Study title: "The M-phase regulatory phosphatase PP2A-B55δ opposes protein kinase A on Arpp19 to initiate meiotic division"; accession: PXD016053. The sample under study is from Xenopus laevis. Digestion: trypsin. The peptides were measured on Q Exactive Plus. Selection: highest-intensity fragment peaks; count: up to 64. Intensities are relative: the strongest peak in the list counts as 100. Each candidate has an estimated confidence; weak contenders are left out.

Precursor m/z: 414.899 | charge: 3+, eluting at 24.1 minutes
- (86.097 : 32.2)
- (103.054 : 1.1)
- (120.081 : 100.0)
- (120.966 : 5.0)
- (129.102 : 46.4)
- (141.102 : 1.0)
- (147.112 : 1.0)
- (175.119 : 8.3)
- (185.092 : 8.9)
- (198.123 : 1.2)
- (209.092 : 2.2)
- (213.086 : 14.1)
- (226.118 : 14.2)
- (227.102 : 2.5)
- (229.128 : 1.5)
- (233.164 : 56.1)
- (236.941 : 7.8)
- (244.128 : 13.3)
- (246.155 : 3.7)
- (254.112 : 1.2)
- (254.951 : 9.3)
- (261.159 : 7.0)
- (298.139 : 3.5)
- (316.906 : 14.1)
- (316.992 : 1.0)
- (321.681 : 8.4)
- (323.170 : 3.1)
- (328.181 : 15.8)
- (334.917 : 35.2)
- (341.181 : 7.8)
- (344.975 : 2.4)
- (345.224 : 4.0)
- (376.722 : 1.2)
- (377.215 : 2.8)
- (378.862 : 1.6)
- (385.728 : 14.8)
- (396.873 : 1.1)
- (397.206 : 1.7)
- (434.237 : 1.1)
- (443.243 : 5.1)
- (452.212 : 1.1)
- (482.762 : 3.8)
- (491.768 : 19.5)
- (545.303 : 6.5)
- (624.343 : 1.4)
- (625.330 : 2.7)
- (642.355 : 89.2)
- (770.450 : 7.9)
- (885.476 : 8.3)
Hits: {"FLPDKPEAVAR": "high"}
Chemical formula: C57H91N15O16 | Monoisotopic mass: 1241.6768 Da | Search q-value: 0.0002 | Observed mass: 1241.675 Da
Peaks accounted for:
- immonium L/I, 86.10
- immonium F, 120.08
- y1, 175.12
- internal PD-CO, 185.09
- internal PE-H2O, 209.09
- internal PD, 213.09
- internal PE, 227.10
- y2-NH3, 229.13
- a2, 233.16
- internal DK, 244.13
- y2, 246.16
- b2, 261.16
- internal PEA, 298.14
- y6²⁺, 321.68
- y9³⁺, 328.18
- b6-NH3²⁺, 341.18
- y3, 345.22
- y7-H2O²⁺, 376.72
- y7-NH3²⁺, 377.22
- y7²⁺, 385.73
- internal PEAV, 397.21
- y8-H2O²⁺, 434.24
- y8²⁺, 443.24
- y9-H2O²⁺, 482.76
- y9²⁺, 491.77
- y5, 545.30
- y6-H2O, 624.34
- y6-NH3, 625.33
- y6, 642.36
- y7, 770.45
- y8, 885.48